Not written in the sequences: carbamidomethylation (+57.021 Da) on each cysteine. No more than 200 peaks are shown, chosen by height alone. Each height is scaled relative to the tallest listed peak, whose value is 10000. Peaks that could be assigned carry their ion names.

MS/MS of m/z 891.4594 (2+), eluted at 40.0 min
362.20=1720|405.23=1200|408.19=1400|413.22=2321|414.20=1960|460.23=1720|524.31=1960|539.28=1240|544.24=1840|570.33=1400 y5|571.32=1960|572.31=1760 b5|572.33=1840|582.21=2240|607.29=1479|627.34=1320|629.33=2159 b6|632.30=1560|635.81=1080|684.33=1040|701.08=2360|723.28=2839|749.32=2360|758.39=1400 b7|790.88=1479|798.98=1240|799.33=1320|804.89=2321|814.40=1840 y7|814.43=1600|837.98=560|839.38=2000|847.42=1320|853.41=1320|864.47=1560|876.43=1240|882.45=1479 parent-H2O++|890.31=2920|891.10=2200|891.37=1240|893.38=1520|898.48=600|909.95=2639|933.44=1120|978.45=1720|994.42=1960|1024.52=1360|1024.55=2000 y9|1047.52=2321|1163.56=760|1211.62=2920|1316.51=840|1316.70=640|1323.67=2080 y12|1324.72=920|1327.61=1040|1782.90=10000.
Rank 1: IMN(deam)VIGEPIDEQGPIR (leaning)
Observed mass: 1780.904 Da

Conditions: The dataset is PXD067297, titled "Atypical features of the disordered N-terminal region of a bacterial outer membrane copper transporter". This sample is of Caulobacter vibrioides NA1000 origin. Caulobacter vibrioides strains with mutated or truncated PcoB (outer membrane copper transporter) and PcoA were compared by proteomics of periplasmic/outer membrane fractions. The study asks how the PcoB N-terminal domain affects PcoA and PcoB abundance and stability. Conditions of this sample: strain: NA1000; medium: PYE. Digestion was done with trypsin. The mass spectrometer was timsTOF Pro.